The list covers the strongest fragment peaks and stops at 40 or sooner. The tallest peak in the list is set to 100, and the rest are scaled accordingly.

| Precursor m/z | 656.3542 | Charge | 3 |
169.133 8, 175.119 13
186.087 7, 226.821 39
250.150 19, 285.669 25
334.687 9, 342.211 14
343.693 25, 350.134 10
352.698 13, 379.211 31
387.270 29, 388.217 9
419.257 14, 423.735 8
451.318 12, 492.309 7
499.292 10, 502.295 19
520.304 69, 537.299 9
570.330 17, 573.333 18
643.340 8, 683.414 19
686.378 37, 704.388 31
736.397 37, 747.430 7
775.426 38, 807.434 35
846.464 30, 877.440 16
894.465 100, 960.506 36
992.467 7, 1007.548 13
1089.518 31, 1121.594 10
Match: (tmtpro)-NTPSAANISAYADIVR (firm)
Molecular formula: C79[13C]7H140N22[15N]2O28
Mass error: -1.9 ppm
Cleavages seen: 13 of 15
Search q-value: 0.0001
Neutral mass: 1966.041 Da
Order taken from the database: P3-S4, I14-V15
Matched peaks:
175.119 y1+
186.087 int(AN)
350.134 int(YAD)
387.270 y3+
419.257 b1+
492.309 a2+
502.295 y4+
520.304 b2+
573.333 y5+
686.378 b4-H2O+
704.388 b4+
736.397 y6+
747.430 a5+
775.426 b5+
807.434 y7+
846.464 b6+
877.440 y8-NH3+
894.465 y8+
960.506 b7+
1007.548 y9+
1121.594 y10+

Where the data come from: The sample was digested using trypsin. What were the spectra measured on? Orbitrap Fusion Lumos.